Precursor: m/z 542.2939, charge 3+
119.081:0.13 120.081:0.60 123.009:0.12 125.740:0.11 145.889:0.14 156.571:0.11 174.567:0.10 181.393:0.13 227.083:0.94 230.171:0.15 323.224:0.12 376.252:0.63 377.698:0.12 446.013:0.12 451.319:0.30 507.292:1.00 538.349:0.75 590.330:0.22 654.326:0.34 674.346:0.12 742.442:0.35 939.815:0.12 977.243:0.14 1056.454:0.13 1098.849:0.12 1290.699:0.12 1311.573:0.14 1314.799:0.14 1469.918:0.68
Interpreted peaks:
ion	m/z
b2	507.292
y2	538.349
b1	376.252
imm F	120.081
y4	742.442
b3	654.326
y1	451.319
b3-CH4SO	590.330
Candidate sequences:
* [TMTpro]-AMM[Oxidation]TQGFSK[TMTpro] (very strong)
Bond coverage: 6 of 8
Measured neutral mass: 1623.860 Da
Order taken from the database: T4-Q5, G6-F7

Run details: Protease for the digest: trypsin. Acquired on Orbitrap Exploris 480. The software merged each recognised isotope cluster into one peak at charge 1.